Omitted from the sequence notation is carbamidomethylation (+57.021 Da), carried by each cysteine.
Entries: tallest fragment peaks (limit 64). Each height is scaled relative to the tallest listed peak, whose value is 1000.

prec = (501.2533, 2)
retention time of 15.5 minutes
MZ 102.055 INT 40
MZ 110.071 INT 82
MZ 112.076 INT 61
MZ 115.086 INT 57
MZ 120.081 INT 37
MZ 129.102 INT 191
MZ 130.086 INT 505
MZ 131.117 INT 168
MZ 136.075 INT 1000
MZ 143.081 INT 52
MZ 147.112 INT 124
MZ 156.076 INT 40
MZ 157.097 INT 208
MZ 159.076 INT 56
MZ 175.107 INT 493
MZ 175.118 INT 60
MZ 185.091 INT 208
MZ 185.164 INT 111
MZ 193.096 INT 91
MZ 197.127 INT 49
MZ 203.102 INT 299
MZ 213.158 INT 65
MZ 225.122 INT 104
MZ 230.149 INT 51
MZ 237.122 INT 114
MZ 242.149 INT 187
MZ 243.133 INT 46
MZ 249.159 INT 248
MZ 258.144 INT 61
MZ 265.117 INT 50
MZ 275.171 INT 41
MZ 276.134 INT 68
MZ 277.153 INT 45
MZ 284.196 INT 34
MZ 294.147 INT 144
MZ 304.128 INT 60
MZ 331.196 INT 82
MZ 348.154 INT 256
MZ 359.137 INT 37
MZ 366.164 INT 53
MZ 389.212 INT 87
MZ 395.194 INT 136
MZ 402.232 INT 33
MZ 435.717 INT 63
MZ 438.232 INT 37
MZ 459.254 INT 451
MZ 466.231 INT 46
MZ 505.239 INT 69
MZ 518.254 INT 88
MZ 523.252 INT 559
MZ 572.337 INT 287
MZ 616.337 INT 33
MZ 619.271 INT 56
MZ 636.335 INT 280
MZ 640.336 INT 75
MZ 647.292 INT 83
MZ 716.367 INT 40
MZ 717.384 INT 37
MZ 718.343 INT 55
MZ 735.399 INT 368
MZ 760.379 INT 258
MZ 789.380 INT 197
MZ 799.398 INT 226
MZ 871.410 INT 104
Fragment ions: y1 at 147.112; y2 at 294.147; y3 at 395.194; y4 at 466.231; y5 at 523.252; y6 at 636.335; y7 at 799.398; b2 at 203.102; b3 at 366.164; y1-H2O at 129.102; y1-NH3 at 130.086; y2-CH4SO at 230.149; y2-H2O at 276.134; y3-CH4SO at 331.196; y4-CH4SO at 402.232; y5-CH4SO at 459.254; y5-H2O at 505.239; y6-CH4SO at 572.337; y7-CH4SO at 735.399; b2-H2O at 185.091; b3-H2O at 348.154; b5-H2O at 518.254; a2 at 175.107; internal-TY-CO at 237.122; internal-IGA at 242.149; internal-YI-CO at 249.159; internal-TY at 265.117; internal-YI at 277.153; imm Y at 136.075
Interpretation: TTYIGATM(ox)K - 99%
Modifications: oxidation on M8
Calculated monoisotopic mass: 1000.4899 Da
Explained intensity: 71%
Bond coverage: 7 of 8
Source protein: Peptidyl-glycine alpha-amidating monooxygenase B-like isoform X1 (LOC116290559, A0A6P8HEP5)
Residues: 298-306
Observed mass: 1000.492 Da
Order not shown by the fragments: none

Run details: The sample comes from Actinia fragacea. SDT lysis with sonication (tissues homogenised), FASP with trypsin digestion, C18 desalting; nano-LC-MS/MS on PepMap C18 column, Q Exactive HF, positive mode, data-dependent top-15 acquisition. Digestion: trypsin. Tandem mass spectra were obtained on Q Exactive HF.